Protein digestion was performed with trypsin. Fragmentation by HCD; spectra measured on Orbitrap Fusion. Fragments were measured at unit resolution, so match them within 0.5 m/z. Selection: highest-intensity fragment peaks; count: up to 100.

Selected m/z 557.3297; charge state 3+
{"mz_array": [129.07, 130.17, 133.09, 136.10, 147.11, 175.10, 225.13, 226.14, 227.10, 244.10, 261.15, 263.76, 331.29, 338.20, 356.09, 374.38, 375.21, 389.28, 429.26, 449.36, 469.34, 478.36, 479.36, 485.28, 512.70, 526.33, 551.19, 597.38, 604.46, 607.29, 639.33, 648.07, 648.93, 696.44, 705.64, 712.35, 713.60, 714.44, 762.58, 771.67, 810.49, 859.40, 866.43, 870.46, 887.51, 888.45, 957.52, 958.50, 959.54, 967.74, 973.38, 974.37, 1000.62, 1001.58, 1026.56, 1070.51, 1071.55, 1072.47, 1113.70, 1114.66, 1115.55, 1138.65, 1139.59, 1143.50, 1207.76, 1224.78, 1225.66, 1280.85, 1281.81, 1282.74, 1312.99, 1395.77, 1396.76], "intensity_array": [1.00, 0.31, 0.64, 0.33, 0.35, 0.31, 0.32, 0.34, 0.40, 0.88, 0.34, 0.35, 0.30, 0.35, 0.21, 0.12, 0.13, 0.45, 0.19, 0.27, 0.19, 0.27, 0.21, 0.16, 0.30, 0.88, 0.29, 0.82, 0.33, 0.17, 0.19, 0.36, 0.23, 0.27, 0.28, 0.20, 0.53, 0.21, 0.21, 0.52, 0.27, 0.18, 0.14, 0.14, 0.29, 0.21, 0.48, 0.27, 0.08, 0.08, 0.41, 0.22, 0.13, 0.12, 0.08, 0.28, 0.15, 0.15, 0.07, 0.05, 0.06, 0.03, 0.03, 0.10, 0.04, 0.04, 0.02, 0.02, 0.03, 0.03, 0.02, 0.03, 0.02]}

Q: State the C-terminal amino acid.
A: K, lysine.

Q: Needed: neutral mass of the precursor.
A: 1668.967 Da, i.e. (m/z − 1.00728) × 3.

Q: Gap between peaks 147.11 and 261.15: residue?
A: The distance between the peaks is 114.04, which fits the residue mass of asparagine (N), 114.04.

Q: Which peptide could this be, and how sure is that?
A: {"KDGGAQLLFRPLLNK": "secure, 99%"}

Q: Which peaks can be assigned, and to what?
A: 129.07 y1-H2O, 147.11 y1, 226.14 b2-H2O, 227.10 b2-NH3, 244.10 b2, 261.15 y2, 356.09 y3-H2O, 374.38 y3, 429.26 b5, 469.34 y4-H2O, 696.44 b13-H2O^2, 705.64 b13^2, 762.58 b14^2 or y14-H2O^2, 771.67 y14^2, 887.51 y7, 888.45 y7 isotope, 1000.62 y8, 1113.70 y9, 1114.66 y9 isotope, 1224.78 y10-NH3, 1225.66 y10-NH3 isotope, 1312.99 y11

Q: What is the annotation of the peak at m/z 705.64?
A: m/z 705.64 represents b13^2, namely the first 13 residues (KDGGAQLLFRPLL), charge 2+.

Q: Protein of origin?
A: Anoctamin-10 (ANO10, Q9NW15), residues 44 to 58.

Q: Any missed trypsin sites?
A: Yes; the enzyme missed 1, after K1.

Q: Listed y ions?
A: y1, y2, y3, y7, y8, y9, y11 and y14.